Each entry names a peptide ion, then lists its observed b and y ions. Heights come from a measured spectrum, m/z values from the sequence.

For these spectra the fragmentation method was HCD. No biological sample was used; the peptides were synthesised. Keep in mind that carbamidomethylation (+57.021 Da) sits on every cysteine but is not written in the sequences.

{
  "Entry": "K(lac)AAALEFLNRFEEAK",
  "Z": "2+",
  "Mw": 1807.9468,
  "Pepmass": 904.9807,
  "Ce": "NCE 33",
  "mz": [147.113,218.150,272.160,343.198,347.193,414.235,447.227,476.235,527.319,623.304,656.361,667.367,698.367,733.886,769.404,779.405,796.409,803.430,804.923,893.448,1006.532,1153.600,1186.658,1282.643,1333.726,1395.727,1462.769,1466.764,1537.801,1591.812,1608.838,1662.849],
  "ab": [199,225,303,1000,68,335,18,46,85,41,42,22,27,42,144,73,24,34,43,150,163,416,40,499,34,337,104,295,318,155,127,45],
  "label": ["y1","y2","b2","b3","y3","b4","y7^2","y4","b5","y5","b6","b11^2","y11^2","y12^2","y13^2","y6","b13^2","b7","y14^2","y7","y8","y9","b10","y10","b11","y11","b12","y12","y13","b13","y14","b14"]
}

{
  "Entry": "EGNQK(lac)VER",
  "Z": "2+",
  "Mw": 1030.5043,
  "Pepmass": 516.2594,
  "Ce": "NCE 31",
  "mz": [175.119,187.071,301.114,302.177,304.162,315.148,364.682,366.206,403.230,423.227,429.173,429.204,451.738,603.346,629.289,728.357,731.405,845.448,857.400,902.469],
  "ab": [858,76,80,65,1000,25,5,46,887,56,61,4,29,658,19,14,280,88,9,77],
  "label": ["y1","b2","b3","y4^2","y2","b5^2","b6^2","y5^2","y3","y6^2","b4","b7^2","y7^2","y4","b5","b6","y5","y6","b7","y7"]
}

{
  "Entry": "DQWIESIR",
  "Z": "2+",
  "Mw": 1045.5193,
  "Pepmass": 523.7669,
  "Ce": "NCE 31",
  "mz": [175.119,244.093,288.203,309.184,375.235,430.172,504.278,543.256,617.362,803.441],
  "ab": [203,860,41,14,264,131,692,20,764,1000],
  "label": ["y1","b2","y2","y5^2","y3","b3","y4","b4","y5","y6"]
}

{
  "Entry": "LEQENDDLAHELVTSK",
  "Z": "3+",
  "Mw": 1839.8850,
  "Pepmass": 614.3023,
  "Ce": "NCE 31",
  "mz": [147.113,168.100,234.145,243.134,335.193,371.193,407.227,434.261,442.745,499.287,547.345,556.801,671.336,676.388,704.323,729.305,735.857,799.886,804.381,813.446,844.332,847.897,864.408,884.484,997.568,1112.595,1227.622,1341.664],
  "ab": [802,7,304,1000,451,105,245,70,55,125,158,79,259,193,21,11,103,140,78,340,16,34,177,276,106,70,9,64],
  "label": ["y1","y3^2","y2","b2","y3","b3","y7^2","y4","y8^2","y9^2","y5","y10^2","y12^2","y6","b12^2","b6","y13^2","y14^2","b14^2","y7","b7","b15^2","y15^2","y8","y9","y10","y11","y12"]
}

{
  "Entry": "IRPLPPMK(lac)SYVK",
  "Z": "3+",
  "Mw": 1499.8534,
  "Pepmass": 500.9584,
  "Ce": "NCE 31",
  "mz": [147.113,240.668,246.181,270.192,289.195,337.721,348.700,367.245,409.245,462.747,480.329,496.277,503.299,511.273,546.815,577.382,616.341,694.392,696.393,827.433,924.486,1021.539,1092.623,1134.623,1255.687],
  "ab": [240,29,36,173,414,55,16,89,52,50,1000,142,98,74,11,15,48,9,239,114,292,10,9,5,3],
  "label": ["y1","b4^2","y2","b2","b5^2","b6^2","y5^2","b3","y3","y7^2","b4","y4","b8^2","y8^2","b9^2","b5","y10^2","y11^2","y5","y6","y7","y8","b9","y9","b10"]
}

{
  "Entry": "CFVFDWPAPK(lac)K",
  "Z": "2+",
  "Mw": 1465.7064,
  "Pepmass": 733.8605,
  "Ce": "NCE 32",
  "mz": [147.113,347.229,444.282,612.372,798.451,913.478,1060.546,1159.615],
  "ab": [42,215,1000,413,465,232,496,113],
  "label": ["y1","y2","y3","y5","y6","y7","y8","y9"]
}

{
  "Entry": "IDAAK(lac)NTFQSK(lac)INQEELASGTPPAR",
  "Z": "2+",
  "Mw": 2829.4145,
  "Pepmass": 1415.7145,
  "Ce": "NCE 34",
  "mz": [175.119,229.118,300.155,440.262,598.331,685.352,685.363,756.400,786.399,869.484,998.527,1127.569,1255.628,1369.671,1482.755,1682.871,1769.903],
  "ab": [124,108,169,1000,207,474,474,266,119,161,131,157,138,620,241,94,230],
  "label": ["y1","b2","b3","y4","y6","b6","y7","y8","b7","y9","y10","y11","y12","y13","y14","y15","y16"]
}

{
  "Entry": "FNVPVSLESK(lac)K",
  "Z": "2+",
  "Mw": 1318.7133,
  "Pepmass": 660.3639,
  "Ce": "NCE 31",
  "mz": [147.113,262.119,347.229,361.187,382.213,434.261,458.240,480.274,529.808,557.308,563.304,644.340,676.388,757.424,763.420,862.488,959.541,973.499,1058.609,1172.652],
  "ab": [25,1000,25,100,6,73,14,161,43,3,42,4,43,1,165,85,733,3,52,6],
  "label": ["y1","b2","y2","b3","y6^2","y3","b4","y8^2","y9^2","b5","y4","b6","y5","b7","y6","y7","y8","b9","y9","y10"]
}

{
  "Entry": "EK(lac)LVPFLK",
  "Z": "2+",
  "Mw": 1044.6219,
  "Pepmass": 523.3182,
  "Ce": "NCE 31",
  "mz": [147.113,260.197,330.166,407.265,443.250,458.797,504.318,603.386,716.471,786.440,916.587],
  "ab": [140,166,107,76,92,14,1000,232,237,1,13],
  "label": ["y1","y2","b2","y3","b3","y7^2","y4","y5","y6","b6","y7"]
}

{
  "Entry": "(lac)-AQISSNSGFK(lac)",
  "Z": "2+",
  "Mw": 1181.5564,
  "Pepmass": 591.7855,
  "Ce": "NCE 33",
  "mz": [272.124,385.208,456.227,472.240,510.256,711.331,798.363,911.447],
  "ab": [566,61,14,16,64,198,1000,543],
  "label": ["b2","b3","y8^2","b4","y4","y6","y7","y8"]
}

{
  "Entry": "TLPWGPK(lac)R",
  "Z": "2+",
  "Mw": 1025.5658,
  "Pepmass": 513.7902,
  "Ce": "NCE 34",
  "mz": [175.119,215.139,265.158,358.198,406.724,472.288,529.309,715.389,812.441],
  "ab": [280,120,12,73,708,99,1000,639,810],
  "label": ["y1","b2","y4^2","y5^2","y6^2","y3","y4","y5","y6"]
}

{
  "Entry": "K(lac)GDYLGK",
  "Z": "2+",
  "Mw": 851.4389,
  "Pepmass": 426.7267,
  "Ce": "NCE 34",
  "mz": [147.113,204.134,258.145,317.218,325.163,373.172,480.282,536.235,595.309,649.319,652.330],
  "ab": [431,1000,216,334,27,766,195,132,124,135,671],
  "label": ["y1","y2","b2","y3","b5^2","b3","y4","b4","y5","b5","y6"]
}

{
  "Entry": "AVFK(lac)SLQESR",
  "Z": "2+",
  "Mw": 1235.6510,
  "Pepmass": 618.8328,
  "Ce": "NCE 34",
  "mz": [171.113,175.119,262.151,318.181,391.194,460.246,518.297,519.252,533.780,632.336,719.368,919.484,1062.547,1066.553],
  "ab": [155,455,157,34,51,77,28,146,55,201,1000,425,38,452],
  "label": ["b2","y1","y2","b3","y3","y7^2","b4","y4","y8^2","y5","y6","y7","b9","y8"]
}